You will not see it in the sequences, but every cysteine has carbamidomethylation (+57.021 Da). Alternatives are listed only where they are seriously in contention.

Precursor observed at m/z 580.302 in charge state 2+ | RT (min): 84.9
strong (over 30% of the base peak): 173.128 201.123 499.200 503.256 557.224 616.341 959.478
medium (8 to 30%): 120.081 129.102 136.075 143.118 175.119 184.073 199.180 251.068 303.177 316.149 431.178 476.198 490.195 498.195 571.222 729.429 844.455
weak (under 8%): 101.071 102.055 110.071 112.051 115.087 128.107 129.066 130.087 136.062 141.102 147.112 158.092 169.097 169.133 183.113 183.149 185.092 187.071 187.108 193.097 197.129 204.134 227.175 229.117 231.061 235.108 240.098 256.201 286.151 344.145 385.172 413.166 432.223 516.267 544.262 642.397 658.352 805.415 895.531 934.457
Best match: SLDDLIAEQR
ID confidence: secure
Calculated monoisotopic mass: 1158.5881 Da; Share of listed intensity explained: 52%; Cleavages seen: 8 of 9; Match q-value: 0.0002; Source protein: RRM domain-containing protein (D9Q98_006850, A0A9D4YUP1); Taxon: Chlorella vulgaris; Order taken from the database: S1-L2
Explained peaks: {"imm(Q)": 101.071, "imm(E)": 102.055, "y(1)-NH3": 158.092, "a(2)": 173.128, "y(1)": 175.119, "b(2)-H2O": 183.113, "internal LI-CO": 199.180, "b(2)": 201.123, "internal LI": 227.175, "internal LD": 229.117, "internal DD": 231.061, "y(2)-NH3": 286.151, "y(2)": 303.177, "b(3)": 316.149, "internal LDD": 344.145, "b(4)-H2O": 413.166, "b(4)": 431.178, "y(3)": 432.223, "y(4)": 503.256, "a(5)": 516.267, "b(5)": 544.262, "y(5)": 616.341, "y(6)": 729.429, "y(7)": 844.455, "y(8)": 959.478}

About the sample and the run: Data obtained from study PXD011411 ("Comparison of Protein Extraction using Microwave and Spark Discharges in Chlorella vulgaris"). The specimen is from Chlorella vulgaris. Sample conditions: material: whole cells; treatment: spark discharge; extract: pellet; time: directly processed. Proteins were cut into peptides with trypsin. Spectra were recorded on Q Exactive using HCD fragmentation.